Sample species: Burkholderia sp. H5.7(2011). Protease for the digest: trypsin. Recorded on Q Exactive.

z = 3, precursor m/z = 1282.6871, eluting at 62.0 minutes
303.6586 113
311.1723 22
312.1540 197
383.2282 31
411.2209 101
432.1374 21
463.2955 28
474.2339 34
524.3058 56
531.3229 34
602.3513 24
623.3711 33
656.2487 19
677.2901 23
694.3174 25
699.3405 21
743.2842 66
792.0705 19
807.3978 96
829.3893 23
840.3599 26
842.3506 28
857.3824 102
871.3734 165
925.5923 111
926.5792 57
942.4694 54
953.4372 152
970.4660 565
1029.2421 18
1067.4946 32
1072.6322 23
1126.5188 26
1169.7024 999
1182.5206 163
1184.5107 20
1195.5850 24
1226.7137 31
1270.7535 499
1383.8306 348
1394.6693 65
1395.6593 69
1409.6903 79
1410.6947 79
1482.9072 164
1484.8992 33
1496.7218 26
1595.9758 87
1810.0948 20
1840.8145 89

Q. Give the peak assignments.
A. y(5) 531.3229, y(6) 602.3513, y(9) 925.5923, y(9)²⁺ 463.2955, y(10) 1072.6322, y(11) 1169.7024, y(12) 1270.7535, y(13) 1383.8306, y(14) 1482.9072, y(15) 1595.9758, y(17) 1810.0948, b(4) 474.2339, b(6) 694.3174, b(7) 857.3824, b(8) 970.4660, b(10) 1195.5850, b(12) 1409.6903, b(13) 1496.7218, b(17) 1840.8145, b(6)-NH3 677.2901, b(7)-NH3 840.3599, b(8)-NH3 953.4372, a(7) 829.3893, a(8) 942.4694, internal-PVN 311.1723, internal-DPV 312.1540, internal-PVDV 411.2209, internal-PVDVL 524.3058, internal-PVDVLV 623.3711, b(12) 13C 1410.6947

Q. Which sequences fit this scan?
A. {"YPVNYGYIPQTLSGDGDPVDVLVITPFPLLAGSIVR": 0.99}